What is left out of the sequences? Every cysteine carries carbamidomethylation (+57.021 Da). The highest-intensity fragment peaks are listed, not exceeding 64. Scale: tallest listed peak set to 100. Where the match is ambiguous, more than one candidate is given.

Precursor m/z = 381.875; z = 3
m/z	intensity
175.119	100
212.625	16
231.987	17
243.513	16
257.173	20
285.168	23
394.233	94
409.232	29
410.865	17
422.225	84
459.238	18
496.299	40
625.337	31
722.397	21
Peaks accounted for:
  175.12 y1 +R
  496.30 y4 +AHL
  625.34 y5 +E
  722.40 y6 +P
  285.17 b3 +RGA
  422.23 b4 +H
  257.17 a3
  394.23 a4
Shortlist:
* RGAHPEAHLR	very strong, 99%
Modifications: none
Calculated mass: 1142.6057 Da
Bond coverage: 5 of 9
Protein: N-acetylglucosamine-6-phosphate deacetylase (AMDHD2, Q9Y303)
Precursor neutral mass: 1142.603 Da

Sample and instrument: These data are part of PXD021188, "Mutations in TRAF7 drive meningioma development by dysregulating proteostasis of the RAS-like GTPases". Sample organism: Homo sapiens. Experimental condition: material: primary meningeal cells; extract: tryptic digest, total proteome. Enzymatic digestion was performed using trypsin. Tandem mass spectra were obtained on Q Exactive HF.